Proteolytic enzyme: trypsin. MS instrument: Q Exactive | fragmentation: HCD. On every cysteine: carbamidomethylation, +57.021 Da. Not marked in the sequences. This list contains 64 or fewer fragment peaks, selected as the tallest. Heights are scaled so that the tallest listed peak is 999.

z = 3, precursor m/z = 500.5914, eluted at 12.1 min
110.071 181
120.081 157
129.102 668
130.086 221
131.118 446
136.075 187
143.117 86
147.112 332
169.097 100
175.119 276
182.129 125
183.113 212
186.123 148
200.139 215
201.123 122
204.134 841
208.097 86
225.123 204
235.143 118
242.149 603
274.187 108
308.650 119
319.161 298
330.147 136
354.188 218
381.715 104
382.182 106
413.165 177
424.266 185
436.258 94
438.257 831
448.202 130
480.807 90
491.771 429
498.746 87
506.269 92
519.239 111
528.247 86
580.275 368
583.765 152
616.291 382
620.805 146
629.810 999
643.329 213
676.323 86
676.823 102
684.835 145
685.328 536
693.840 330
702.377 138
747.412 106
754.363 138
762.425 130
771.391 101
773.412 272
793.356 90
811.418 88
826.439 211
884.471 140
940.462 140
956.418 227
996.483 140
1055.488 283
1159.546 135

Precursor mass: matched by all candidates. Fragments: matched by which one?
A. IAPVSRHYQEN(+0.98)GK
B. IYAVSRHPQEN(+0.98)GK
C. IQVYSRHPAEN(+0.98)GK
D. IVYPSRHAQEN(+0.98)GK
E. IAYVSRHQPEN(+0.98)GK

Answer: C, IQVYSRHPAEN(+0.98)GK.

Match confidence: almost certain, 99%
Fragment annotation: 147.112 is y1 +K, 204.134 is y2 +G, 319.161 is y3 +N(+0.98), 448.202 is y4 +E, 519.239 is y5 +A, 616.291 is y6 +P, 308.650 is y6^2, 996.483 is y9 +SRH, 498.746 is y9^2, 1159.546 is y10 +Y, 580.275 is y10^2, 629.810 is y11^2 +V, 693.840 is y12^2 +Q, 242.149 is b2 +IQ, 747.412 is b6, 884.471 is b7 +H, 129.102 is y1-H2O, 130.086 is y1-NH3, 186.123 is y2-H2O, 620.805 is y11-H2O^2, 684.835 is y12-H2O^2, 685.328 is y12-NH3^2, 225.123 is b2-NH3, 169.097 is int. PA, 413.165 is int. PAEN(+0.98), 506.269 is int. VYSR, 110.071 is Imm-H, 136.075 is Imm-Y